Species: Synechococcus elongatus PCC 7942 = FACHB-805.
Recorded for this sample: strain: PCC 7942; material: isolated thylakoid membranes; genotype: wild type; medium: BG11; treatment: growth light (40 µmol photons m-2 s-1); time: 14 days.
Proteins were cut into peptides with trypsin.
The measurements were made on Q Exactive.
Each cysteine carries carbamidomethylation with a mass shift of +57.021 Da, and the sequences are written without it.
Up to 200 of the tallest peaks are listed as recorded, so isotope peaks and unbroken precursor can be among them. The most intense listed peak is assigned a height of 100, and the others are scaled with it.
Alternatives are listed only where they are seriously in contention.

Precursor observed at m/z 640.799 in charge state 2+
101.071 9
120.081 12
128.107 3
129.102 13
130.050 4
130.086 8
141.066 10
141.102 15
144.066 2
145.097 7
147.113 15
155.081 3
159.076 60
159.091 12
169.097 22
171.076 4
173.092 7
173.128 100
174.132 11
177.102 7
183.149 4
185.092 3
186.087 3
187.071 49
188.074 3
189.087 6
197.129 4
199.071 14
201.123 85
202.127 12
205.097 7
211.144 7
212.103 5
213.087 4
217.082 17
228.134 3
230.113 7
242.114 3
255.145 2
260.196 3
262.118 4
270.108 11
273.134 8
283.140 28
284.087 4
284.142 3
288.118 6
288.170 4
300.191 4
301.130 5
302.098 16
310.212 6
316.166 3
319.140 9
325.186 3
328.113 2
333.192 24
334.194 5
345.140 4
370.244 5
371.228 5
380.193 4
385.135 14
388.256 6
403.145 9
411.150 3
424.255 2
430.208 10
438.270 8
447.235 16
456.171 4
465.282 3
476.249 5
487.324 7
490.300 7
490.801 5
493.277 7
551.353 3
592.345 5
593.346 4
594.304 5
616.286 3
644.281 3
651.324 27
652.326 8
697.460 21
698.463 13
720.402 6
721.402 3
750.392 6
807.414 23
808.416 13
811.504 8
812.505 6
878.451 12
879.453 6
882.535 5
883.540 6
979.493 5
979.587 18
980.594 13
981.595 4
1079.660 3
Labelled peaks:
mz,ion
147.113,y1 +K
333.192,y2 +W
447.235,y3 +N
594.304,y4 +F
651.324,y5 +G
750.392,y6 +V
807.414,y7 +G
878.451,y8 +A
979.493,y9 +T
187.071,b2 +DA
302.098,b3 +D
403.145,b4 +T
129.102,y1-H2O
130.086,y1-NH3
316.166,y2-NH3
430.208,y3-NH3
284.087,b3-H2O
385.135,b4-H2O
456.171,b5-H2O
159.076,a2
212.103,int. TAG-H2O
228.134,int. AGV
230.113,int. TAG
270.108,int. ADT-H2O
288.118,int. ADT
319.140,int. GFN
345.140,int. DTAG
120.081,F immonium
159.091,W immonium
188.074,b2 13C
334.194,y2 13C
652.326,y5 13C
808.416,y7 13C
879.453,y8 13C
Candidates:
* DADTAGVGFNWK (secure, 99%)
Mods: none; Elemental formula: C57H81N15O19; Monoisotopic mass: 1279.5833 Da; Matched intensity: 40%; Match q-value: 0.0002; Measured neutral mass: 1279.583 Da; Stretches of unproven order: D1-A2
Further peaks fit a co-eluting peptide: TVVPANPLVQLK (2+), giving b2 201.123, y2 260.196, b3 300.191, y3 388.256, y4 487.324, y6 697.460, y7 811.504, y8 882.535, y9 979.587